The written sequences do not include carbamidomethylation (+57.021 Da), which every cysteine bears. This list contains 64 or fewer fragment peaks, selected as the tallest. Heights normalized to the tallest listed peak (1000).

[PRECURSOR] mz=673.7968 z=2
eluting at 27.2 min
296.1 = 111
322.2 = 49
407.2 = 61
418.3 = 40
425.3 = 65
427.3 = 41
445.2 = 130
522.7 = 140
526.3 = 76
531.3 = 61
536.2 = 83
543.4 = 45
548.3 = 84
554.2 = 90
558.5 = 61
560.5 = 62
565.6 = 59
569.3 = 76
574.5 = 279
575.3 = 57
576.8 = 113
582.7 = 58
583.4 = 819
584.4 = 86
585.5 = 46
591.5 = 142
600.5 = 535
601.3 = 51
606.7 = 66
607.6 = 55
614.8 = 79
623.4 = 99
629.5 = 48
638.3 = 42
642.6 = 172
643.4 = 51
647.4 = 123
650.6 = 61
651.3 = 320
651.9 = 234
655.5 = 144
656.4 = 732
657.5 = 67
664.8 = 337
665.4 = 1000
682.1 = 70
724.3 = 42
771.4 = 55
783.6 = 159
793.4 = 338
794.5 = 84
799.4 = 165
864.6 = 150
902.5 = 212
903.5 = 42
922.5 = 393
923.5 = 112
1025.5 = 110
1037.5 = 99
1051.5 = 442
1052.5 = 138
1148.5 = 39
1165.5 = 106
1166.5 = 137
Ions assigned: 296.1 is y2 +NY, 425.3 is y3 +E, 554.2 is y4 +E, 724.3 is y6 +GL, 1037.5 is y9 +PSE, 638.3 is y11++ +TH, 623.4 is b6, 793.4 is b8 +GL, 922.5 is b9 +E, 1051.5 is b10 +E, 1165.5 is b11 +N, 583.4 is b11++, 536.2 is y4-H2O, 1148.5 is b11-NH3, 664.8 is precursor-H2O++, 794.5 is b8 M+1, 923.5 is b9 M+1, 1052.5 is b10 M+1
Top candidate: ATHPSEGLEENY, 99%
Calculated mass: 1345.5786 Da
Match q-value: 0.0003
From protein: Plasminogen (PLG, P00747)
Location: 140-151
Protein's organism: Homo sapiens

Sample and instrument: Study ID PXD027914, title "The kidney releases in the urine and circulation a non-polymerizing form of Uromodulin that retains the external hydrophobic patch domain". Species sampled: Homo sapiens. Recorded for this sample: method: Orbitrap Fusion Lumos, chymotrypsin digest, CID. The protease used was chymotrypsin. Ions fragmented via CID. Expect fragment mass errors of up to 0.5 m/z.